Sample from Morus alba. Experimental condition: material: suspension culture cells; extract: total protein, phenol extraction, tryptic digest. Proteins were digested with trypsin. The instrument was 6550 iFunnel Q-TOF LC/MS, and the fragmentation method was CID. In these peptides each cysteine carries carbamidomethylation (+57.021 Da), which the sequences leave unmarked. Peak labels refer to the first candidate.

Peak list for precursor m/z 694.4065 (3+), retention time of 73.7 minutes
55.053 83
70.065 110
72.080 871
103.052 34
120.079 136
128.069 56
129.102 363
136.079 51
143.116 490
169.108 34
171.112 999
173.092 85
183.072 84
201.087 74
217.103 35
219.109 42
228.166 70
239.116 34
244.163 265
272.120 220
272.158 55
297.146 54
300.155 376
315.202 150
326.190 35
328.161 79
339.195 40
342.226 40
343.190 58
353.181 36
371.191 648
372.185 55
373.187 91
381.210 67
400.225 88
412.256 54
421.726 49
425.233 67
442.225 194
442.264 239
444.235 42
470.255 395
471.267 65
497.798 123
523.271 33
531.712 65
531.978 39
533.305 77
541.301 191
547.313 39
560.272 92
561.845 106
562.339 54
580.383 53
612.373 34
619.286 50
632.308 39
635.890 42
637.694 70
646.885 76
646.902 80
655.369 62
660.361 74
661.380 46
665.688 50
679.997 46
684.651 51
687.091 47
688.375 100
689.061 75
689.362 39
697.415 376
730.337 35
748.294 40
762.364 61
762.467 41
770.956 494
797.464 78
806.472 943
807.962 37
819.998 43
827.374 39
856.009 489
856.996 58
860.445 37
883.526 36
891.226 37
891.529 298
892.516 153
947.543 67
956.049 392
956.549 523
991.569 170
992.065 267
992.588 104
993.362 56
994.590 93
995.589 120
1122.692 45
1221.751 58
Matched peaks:
  70.065 Imm-P
  72.080 Imm-V
  120.079 Imm-F
  129.102 y1-H2O
  143.116 a2
  171.112 b2
  173.092 int(TA)
  201.087 int(AE)
  244.163 y2
  272.158 y5²⁺
  300.155 b3
  315.202 y3
  353.181 b4-H2O
  371.191 b4
  442.264 a5
  470.255 b5
  497.798 y9²⁺
  541.301 b6
  561.845 y10²⁺
  646.902 y12²⁺
  661.380 y19³⁺
  688.375 b7
  697.415 y13²⁺
  770.956 y14²⁺
  797.464 y15-H2O²⁺
  806.472 y15²⁺
  856.009 y16²⁺
  860.445 b9
  891.529 y17²⁺
  947.543 y18-NH3²⁺
  956.049 y18²⁺
  956.549 y18²⁺+i
  991.569 y19²⁺
  992.065 y19²⁺+i
  994.590 y9
  1122.692 y10
  1221.751 y11
Assignment: VAEAVAFTAVKPQLLVEAPK
Conf.: confident, 99%
Not ruled out: none close
PTMs: none | Molecular formula: C97H161N23O27 | Calculated mass: 2080.1932 Da | Bond coverage: 14 of 19 | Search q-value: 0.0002 | From protein: VOC domain-containing protein (L484_015849, W9RDZ4) | Position in protein: 14-33 | Neutral mass: 2080.198 Da | Order not fixed by the main ion series: P12-L15, V16-E17, P19-K20